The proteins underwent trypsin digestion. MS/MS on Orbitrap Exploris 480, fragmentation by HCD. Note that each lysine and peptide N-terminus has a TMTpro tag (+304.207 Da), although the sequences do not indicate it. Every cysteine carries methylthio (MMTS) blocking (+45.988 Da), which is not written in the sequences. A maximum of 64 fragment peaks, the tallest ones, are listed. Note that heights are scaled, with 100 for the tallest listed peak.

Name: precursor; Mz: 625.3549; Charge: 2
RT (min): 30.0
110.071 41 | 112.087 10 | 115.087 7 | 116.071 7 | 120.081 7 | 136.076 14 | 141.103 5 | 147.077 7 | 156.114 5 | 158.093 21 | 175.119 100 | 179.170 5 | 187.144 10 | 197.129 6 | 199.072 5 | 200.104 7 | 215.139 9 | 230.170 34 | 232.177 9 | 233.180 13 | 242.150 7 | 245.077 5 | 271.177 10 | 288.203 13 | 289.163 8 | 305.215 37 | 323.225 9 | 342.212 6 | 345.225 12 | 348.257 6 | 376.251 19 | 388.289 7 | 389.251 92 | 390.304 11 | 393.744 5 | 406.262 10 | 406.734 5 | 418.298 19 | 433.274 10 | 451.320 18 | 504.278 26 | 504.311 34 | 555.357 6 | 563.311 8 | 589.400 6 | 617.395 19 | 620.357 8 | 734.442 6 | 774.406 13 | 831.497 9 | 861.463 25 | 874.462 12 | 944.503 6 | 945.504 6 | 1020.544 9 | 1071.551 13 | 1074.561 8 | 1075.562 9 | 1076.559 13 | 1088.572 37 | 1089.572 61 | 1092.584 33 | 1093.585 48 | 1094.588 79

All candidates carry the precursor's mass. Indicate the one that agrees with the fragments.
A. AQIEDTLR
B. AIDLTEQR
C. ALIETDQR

Choice A (AQIEDTLR).

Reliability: very strong, 99%
Identified fragments:
- R-NH3 immonium, 112.087
- y1-NH3+, 158.093
- y1+, 175.119
- y2-NH3+, 271.177
- y2+, 288.203
- tag ion, 305.215
- a1+, 348.257
- b1+, 376.251
- y3+, 389.251
- y4+, 504.278
- b2+, 504.311
- a3+, 589.400
- b3+, 617.395
- b5+, 861.463
- y7+, 874.462
- b6-H2O+, 944.503
- b6-H2O+ isotope, 945.504